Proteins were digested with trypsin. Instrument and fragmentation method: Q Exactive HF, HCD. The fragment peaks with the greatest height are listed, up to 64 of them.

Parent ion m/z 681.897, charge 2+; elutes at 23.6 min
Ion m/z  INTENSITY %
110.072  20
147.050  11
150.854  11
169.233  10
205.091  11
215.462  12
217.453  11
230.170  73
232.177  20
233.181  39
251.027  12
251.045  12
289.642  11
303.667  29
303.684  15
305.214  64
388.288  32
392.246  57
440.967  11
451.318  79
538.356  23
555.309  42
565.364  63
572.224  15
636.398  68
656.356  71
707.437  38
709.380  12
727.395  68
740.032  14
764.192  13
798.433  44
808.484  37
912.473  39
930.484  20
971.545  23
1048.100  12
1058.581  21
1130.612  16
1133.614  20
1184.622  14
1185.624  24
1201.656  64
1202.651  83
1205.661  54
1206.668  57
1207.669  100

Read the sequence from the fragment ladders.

Precursor neutral mass is 1361.779 Da (m/z 681.897, charge state 2+).

We read the y series from the C-terminus, starting from water plus a proton (19.018):
y1 451.318: +432.300 = K(+304.21)
y2 565.364: +114.046 = N
y3 636.398: +71.034 = A
y4 707.437: +71.039 = A
y5 808.484: +101.047 = T
y6 971.545: +163.061 = Y
From the last y ion to the intact peptide (MH+): 391.24 = S with the terminal +304.21

The b ions, taken from the N-terminus, build up from a proton (1.007):
b1 392.246: +391.239 = S with the terminal +304.21
b2 555.309: +163.063 = Y
b3 656.356: +101.047 = T
b4 727.395: +71.039 = A
b5 798.433: +71.038 = A
b6 912.473: +114.040 = N
From the final b ion to the full peptide (MH+, water subtracted): 432.30 = K(+304.21)

With a calculated mass of 1361.780 Da, (+304.21)-SYTAANK(+304.21) is the matched peptide.

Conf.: confident, 99%
Peak identities: 305.214 [tag ion] | 392.246 [b1+] | 451.318 [y1+] | 555.309 [b2+] | 565.364 [y2+] | 636.398 [y3+] | 656.356 [b3+] | 707.437 [y4+] | 709.380 [b4-H2O+] | 727.395 [b4+] | 798.433 [b5+] | 808.484 [y5+] | 912.473 [b6+] | 971.545 [y6+]